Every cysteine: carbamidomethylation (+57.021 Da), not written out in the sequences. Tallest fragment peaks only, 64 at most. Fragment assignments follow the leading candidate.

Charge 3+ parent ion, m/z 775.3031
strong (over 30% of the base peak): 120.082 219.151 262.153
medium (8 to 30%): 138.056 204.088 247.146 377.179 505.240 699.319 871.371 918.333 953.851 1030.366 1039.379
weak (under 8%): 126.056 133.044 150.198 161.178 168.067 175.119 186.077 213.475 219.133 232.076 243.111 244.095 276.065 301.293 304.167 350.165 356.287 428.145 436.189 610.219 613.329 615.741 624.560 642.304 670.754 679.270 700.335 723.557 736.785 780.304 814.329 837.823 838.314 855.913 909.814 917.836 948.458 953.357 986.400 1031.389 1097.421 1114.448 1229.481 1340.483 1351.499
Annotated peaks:
- 175.12: y1+
- 262.15: y2+
- 377.18: y3+
- 505.24: y4+
- 642.30: y5+
- 699.32: y6+
- 350.17: y6++
- 871.37: y8+
- 436.19: y8++
- 986.40: y9+
- 1114.45: y10+
- 1229.48: y11+
- 679.27: y12++
- 736.79: y13++
- 780.30: y14++
- 837.82: y15++
- 917.84: y16++
- 953.36: y17++
- 1039.38: y19++
- 247.15: b2+
- 304.17: b3+
- 1097.42: y10-NH3+
- 670.75: y12-NH3++
- 1030.37: y19-H2O++
- 219.15: a2+
- 232.08: int. AC
- 244.10: int. DQ
- 276.07: int. CD
- 120.08: immonium F
- 133.04: immonium C(cam)
- 918.33: y16++ isotope
- 953.85: y17++ isotope
Leading candidate: FVGDACDSDQDQDGDGHQDSR, probability 99%
Modifications: only the fixed ones
Elemental formula: C89H130N30O42S
Theoretical neutral mass: 2322.8680 Da
Mass error: +8.4 ppm
Explained intensity: 77%
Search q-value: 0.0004
Source protein: Cartilage oligomeric matrix protein (COMP, P49747)
Position in protein: 425-445
Measured neutral mass: 2322.887 Da
Termini: one end was not made by the enzyme
Residues whose order the peaks leave open: F1-V2, G14-D15

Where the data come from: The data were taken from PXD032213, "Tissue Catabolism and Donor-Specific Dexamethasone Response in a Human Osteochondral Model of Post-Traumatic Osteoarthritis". Organism: Homo sapiens. Protein cleavage by trypsin. Acquisition details: instrument Q Exactive HF-X, fragmentation HCD.